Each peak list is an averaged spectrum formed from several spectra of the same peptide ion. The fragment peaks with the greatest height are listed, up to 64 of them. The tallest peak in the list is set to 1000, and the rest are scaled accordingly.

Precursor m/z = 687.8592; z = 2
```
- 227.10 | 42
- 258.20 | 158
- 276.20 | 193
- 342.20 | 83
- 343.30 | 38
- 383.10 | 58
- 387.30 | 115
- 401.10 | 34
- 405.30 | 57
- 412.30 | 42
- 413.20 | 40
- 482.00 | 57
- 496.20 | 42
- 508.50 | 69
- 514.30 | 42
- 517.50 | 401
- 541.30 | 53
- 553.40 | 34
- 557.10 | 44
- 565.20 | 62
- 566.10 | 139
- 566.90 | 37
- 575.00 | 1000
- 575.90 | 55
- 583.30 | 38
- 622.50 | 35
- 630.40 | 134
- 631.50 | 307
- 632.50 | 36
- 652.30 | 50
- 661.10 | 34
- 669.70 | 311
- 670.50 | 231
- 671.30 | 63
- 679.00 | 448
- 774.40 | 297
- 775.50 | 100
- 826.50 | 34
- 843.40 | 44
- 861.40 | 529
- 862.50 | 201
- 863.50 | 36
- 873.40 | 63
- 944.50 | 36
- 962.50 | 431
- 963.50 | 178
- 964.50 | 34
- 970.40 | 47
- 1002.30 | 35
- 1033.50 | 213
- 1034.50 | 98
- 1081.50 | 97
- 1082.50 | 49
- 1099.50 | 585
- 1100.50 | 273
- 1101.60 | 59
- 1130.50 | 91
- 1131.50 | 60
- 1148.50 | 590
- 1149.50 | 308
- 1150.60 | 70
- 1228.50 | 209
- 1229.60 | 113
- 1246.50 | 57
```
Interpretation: IIDATSSGPKEEK
Probability: 99%
Molecular formula: C58H99N15O23
Cleavages seen: 10 of 12
Fragment matches:
276.20 → y2
405.30 → y3
630.40 → y5
774.40 → y7
861.40 → y8
962.50 → y9
1033.50 → y10
517.50 → y10++
1148.50 → y11
575.00 → y11++
631.50 → y12++
227.10 → b2
342.20 → b3
413.20 → b4
514.30 → b5
970.40 → b10
1099.50 → b11
1228.50 → b12
258.20 → y2-H2O
843.40 → y8-H2O
944.50 → y9-H2O
1130.50 → y11-H2O
496.20 → b5-H2O
583.30 → b6-H2O
1081.50 → b11-H2O
679.00 → precursor-H2O++
775.50 → y7 iso1
862.50 → y8 iso1
963.50 → y9 iso1
1034.50 → y10 iso1
1100.50 → b11 iso1
1149.50 → y11 iso1
1229.60 → b12 iso1

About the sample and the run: Sample from Gallus gallus. The spectra were recorded with CID fragmentation. Low-resolution MS/MS; allow 0.5 m/z on fragment masses.